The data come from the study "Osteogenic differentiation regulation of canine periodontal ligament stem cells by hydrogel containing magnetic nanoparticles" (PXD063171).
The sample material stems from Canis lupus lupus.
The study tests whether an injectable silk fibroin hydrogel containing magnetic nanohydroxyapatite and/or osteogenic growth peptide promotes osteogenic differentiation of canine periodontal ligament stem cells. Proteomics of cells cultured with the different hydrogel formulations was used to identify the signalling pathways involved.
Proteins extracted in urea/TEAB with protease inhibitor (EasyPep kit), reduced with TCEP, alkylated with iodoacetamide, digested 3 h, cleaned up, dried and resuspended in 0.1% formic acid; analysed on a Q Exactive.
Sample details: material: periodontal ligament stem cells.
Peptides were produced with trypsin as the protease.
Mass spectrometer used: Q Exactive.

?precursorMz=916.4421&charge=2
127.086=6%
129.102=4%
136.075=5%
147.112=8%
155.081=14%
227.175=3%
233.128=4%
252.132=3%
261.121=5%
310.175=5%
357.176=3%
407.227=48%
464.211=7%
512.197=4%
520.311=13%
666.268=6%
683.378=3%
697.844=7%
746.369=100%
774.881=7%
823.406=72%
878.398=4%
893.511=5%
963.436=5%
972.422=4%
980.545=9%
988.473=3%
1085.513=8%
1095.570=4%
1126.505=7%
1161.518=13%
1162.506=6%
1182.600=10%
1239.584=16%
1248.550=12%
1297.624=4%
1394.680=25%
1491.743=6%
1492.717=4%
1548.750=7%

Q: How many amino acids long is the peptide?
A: The peptide is 17 residues long.

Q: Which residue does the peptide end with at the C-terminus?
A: Lysine, K.

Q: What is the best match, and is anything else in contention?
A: GEPGPPDSDSPLYLPYK [0.99]

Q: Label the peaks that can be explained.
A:
127.09  int PG-CO
129.10  y1-H2O
136.08  Imm-Y
147.11  y1
155.08  int PG
233.13  int PY-CO
252.13  int PGP
261.12  int PY
310.18  y2
407.23  y3
464.21  int PGPPD
512.20  int PPDSD
520.31  y4
683.38  y5
697.84  y12²⁺
746.37  y13²⁺
774.88  y14²⁺
823.41  y15²⁺
893.51  y7
980.55  y8
1095.57  y9
1182.60  y10
1297.62  y11
1394.68  y12
1491.74  y13
1548.75  y14

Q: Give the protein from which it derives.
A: Ribosome-binding protein 1 (RRBP1, Q28298), residues 767 to 783.

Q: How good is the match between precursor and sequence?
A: With a calculated m/z of 916.4411, the error comes to +1.1 ppm.

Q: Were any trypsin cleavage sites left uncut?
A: No missed cleavages.